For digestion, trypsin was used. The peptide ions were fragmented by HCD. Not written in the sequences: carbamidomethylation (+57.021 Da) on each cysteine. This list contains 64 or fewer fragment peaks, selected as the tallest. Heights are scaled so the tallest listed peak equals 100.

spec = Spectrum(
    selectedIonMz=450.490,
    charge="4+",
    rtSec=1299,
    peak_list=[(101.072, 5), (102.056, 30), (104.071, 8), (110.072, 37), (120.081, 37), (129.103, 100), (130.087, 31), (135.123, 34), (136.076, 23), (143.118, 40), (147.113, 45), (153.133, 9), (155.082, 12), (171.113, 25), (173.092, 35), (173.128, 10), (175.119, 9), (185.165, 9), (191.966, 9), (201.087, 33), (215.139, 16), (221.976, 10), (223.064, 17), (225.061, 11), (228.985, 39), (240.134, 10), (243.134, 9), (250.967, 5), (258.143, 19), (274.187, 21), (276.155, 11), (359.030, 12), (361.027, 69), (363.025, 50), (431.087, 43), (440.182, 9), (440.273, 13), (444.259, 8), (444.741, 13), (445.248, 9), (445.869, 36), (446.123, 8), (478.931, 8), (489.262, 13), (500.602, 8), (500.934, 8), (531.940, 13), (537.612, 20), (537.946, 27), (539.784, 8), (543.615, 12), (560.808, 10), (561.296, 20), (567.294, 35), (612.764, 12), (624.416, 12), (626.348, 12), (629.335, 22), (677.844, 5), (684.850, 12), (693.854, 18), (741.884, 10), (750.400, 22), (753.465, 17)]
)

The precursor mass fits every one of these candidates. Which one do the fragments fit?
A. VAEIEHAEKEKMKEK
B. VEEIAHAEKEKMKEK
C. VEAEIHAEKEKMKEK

VAEIEHAEKEKMKEK, choice A. Ion types: b and y; matched: 10 for A, 5 for B and 7 for C.

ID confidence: 99%
What each peak is:
102.06  imm. E
110.07  imm. H
129.10  y1-H2O
130.09  y1-NH3
143.12  a2
147.11  y1
171.11  b2
258.14  y2-H2O
276.16  y2
500.60  y12+++
500.93  y12+++ 13C
543.62  y13+++
560.81  y9++
567.29  y14+++
629.34  y10++
684.85  y11-H2O++
693.85  y11++
741.88  y12-NH3++
750.40  y12++